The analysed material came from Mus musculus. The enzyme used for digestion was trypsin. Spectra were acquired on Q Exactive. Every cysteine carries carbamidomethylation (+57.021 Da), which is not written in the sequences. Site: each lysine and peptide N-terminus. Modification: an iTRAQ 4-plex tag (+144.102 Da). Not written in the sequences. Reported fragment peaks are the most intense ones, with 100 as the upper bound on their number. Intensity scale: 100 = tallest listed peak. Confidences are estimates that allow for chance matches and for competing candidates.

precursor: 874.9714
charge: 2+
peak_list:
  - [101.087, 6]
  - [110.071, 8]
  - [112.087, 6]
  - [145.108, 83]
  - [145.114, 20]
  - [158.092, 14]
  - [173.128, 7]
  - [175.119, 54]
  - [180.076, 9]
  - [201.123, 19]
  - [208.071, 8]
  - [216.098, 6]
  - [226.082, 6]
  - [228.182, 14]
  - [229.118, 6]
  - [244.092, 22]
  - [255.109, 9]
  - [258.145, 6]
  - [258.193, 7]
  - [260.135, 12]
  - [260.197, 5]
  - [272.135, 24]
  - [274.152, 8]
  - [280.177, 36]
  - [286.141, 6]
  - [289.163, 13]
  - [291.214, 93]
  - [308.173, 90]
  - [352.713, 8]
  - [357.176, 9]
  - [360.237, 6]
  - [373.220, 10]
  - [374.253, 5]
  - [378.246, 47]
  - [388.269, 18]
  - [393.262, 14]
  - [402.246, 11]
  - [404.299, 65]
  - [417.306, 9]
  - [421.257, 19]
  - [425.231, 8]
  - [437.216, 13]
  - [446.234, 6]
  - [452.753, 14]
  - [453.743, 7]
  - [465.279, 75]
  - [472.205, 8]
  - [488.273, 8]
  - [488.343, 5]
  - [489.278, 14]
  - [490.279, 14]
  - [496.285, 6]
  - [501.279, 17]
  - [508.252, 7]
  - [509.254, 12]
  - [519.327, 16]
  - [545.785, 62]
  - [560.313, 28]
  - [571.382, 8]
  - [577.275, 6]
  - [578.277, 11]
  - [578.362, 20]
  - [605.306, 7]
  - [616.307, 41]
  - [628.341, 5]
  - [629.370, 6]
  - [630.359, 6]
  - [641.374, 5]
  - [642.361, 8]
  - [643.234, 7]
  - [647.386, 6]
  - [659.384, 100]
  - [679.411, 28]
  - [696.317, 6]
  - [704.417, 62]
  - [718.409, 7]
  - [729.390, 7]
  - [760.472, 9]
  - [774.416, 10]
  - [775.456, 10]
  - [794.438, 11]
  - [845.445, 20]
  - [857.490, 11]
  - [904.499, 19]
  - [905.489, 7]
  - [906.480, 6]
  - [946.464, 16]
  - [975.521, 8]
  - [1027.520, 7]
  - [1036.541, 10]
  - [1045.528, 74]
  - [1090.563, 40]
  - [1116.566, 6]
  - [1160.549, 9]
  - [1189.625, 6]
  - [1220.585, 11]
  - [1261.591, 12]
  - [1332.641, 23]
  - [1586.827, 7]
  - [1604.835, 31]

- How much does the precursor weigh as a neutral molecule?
  1747.928 Da. Working: subtract the proton mass 1.00728 from the m/z, then multiply by 2.

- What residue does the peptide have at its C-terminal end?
  The residue is arginine (R).

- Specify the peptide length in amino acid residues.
  The peptide is 14 residues long.

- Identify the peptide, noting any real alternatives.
  KATDAEADVASLNR (prob. 0.99)

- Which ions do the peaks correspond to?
  112.087 = immonium R-17, 145.108 = whole tag, 158.092 = y1-17, 175.119 = y1, 258.145 = internal-VAS, 272.135 = y2-17, 286.141 = internal-ADV, 289.163 = y2, 357.176 = internal-ADVA, 402.246 = y3, 417.306 = b1, 488.273 = b7^2+, 488.343 = b2, 489.278 = y4, 545.785 = b8^2+, 560.313 = y5, 571.382 = b3-18, 641.374 = y6-18, 642.361 = y6-17, 659.384 = y6, 704.417 = b4, 774.416 = y7, 775.456 = b5, 845.445 = y8, 904.499 = b6, 1027.520 = y10-18, 1045.528 = y10, 1090.563 = b8, 1160.549 = y11, 1189.625 = b9, 1261.591 = y12, 1332.641 = y13

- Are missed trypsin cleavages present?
  After K1; 1 in total.